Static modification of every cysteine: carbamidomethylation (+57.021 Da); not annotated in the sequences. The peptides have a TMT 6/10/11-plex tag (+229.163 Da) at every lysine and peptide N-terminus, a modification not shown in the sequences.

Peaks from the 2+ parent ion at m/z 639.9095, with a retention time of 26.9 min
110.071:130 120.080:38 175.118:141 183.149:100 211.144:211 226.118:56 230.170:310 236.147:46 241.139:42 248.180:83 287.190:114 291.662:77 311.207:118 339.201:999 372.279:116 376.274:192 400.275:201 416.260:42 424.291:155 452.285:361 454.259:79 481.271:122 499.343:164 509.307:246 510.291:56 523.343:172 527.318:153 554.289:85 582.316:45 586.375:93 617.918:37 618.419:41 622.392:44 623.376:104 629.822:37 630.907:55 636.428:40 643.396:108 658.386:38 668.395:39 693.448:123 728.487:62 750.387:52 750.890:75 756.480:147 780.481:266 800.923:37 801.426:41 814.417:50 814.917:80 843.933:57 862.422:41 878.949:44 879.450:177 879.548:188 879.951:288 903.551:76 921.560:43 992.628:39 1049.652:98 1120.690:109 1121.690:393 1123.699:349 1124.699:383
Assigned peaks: {"y1": 376.274, "y2": 523.343, "y3": 636.428, "y4": 693.448, "y5": 780.481, "y6": 879.548, "y7": 992.628, "b1": 287.190, "b2": 400.275, "b3": 499.343, "b4": 586.375, "b5": 643.396, "b6": 756.480, "b7": 903.551, "y3-18": 618.419, "a2": 372.279, "a6": 728.487, "precursor-18(2+)": 630.907, "imm(F)": 120.080, "intact tag": 230.170}
Peptide matches:
1. GIVSGIFK - 0.99
Theoretical neutral mass: 1277.8113 Da | Precursor error: -5.4 ppm | Explained intensity: 30% | Cleavages seen: 7 of 7 | Protein match: Putative transcription factor (CTHT_0036900, G0S7M9) | Position in protein: 70-77 | Protein's organism: Chaetomium thermophilum | Observed mass: 1277.804 Da

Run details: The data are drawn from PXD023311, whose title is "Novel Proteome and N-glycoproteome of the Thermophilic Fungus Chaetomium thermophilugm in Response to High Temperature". The sample derives from Thermochaetoides thermophila. The sample: strain: CGMCC 3.17990; material: mycelium; medium: CCM medium; time: 3 days growth; temperature: 30, 50 and 55 °C mixed in one TMT set; fraction: 14. For digestion, trypsin was used. Mass spectrometer Q Exactive Plus, fragmentation HCD.